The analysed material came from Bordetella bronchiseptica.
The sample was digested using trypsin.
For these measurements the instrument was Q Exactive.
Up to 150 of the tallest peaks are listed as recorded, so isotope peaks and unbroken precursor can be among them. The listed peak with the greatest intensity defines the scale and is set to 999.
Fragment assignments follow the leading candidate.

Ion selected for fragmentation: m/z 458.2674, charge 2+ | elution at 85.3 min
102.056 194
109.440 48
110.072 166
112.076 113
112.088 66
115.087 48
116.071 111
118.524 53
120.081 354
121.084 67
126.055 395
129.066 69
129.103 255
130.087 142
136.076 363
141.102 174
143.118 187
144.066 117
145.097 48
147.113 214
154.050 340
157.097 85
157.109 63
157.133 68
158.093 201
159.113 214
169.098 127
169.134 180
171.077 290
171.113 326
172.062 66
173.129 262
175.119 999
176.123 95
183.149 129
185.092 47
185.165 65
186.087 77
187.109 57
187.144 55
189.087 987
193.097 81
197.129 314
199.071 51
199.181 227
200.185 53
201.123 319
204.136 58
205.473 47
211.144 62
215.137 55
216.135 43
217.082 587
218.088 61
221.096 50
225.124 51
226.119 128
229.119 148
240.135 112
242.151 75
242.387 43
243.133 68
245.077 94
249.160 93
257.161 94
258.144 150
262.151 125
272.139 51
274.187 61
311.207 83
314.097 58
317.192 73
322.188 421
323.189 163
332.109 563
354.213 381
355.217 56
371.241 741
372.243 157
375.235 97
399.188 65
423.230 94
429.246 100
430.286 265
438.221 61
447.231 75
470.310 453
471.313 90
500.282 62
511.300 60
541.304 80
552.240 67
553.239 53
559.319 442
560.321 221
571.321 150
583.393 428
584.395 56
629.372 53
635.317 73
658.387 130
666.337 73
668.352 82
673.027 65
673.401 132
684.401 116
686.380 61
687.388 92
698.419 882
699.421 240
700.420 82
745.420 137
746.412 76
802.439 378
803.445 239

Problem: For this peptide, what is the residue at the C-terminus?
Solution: Arginine, i.e. R.

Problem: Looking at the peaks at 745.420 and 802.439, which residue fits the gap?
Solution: The gap equals 57.019 and corresponds to glycine (G), which has a residue mass of 57.021.

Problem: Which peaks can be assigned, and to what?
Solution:
y1 +R 175.119
y3 +AA 317.192
y5 +EL 559.319
y6 +V 658.387
y7 +S 745.420
y8 +G 802.439
b2 +LG 171.113
b3 +S 258.144
y1-H2O 157.109
y1-NH3 158.093
y5-H2O 541.304
b3-H2O 240.135
a2 143.118
E immonium 102.056
R-NH3 immonium 112.088
y1 isotope 176.123
y5 isotope 560.321
y8 isotope 803.445

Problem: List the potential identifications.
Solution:
1) LGSVELAAR: almost certain
Further peaks fit a co-eluting peptide: SEDIVPVR (2+, m/z 457.75): b2 217.082, y2 274.187, b3 332.109, y3 371.241, y4 470.310, y5 583.393, y6 698.419